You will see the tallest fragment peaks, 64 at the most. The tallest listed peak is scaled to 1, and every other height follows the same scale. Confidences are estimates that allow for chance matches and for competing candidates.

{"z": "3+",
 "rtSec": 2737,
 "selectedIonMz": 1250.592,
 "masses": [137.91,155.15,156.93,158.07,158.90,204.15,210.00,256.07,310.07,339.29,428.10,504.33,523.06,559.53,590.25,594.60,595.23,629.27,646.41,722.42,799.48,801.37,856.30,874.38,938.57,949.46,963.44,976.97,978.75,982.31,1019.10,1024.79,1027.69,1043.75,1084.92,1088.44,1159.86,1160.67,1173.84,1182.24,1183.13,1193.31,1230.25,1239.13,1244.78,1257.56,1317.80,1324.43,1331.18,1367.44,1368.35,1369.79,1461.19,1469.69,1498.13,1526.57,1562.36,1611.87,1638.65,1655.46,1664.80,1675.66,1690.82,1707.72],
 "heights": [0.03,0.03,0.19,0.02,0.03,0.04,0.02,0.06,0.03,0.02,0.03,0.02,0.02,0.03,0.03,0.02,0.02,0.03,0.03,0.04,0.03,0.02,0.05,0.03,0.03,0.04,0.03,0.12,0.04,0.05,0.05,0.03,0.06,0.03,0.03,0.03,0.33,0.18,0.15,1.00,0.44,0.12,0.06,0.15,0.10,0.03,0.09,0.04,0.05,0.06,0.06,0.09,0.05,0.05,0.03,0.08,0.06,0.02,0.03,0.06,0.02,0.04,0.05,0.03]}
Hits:
1. ATTPASTANSDVSAIPPDTPSKEDNEGFVKGTDTSNK: low, 60%
Neutral mass: 3748.754 Da
Peak labels:
y22^2 1182.24
y34^3 1159.86
y18^2 976.97
y35^3 1193.31
precursor-18^3 1244.78
y25^2 1317.80
b15-18 1369.79
b3-18 256.07
y26^2 1367.44
y19^2 1027.69
y7 722.42
y9 949.46
y20^2 1084.92
b14-17 1257.56
a10 874.38
b2-18 155.15

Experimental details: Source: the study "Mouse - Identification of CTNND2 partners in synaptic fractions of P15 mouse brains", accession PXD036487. The material is from Mus musculus. The proteins underwent trypsin digestion. Acquired on Orbitrap Fusion with HCD. Expect fragment mass errors of up to 0.5 m/z.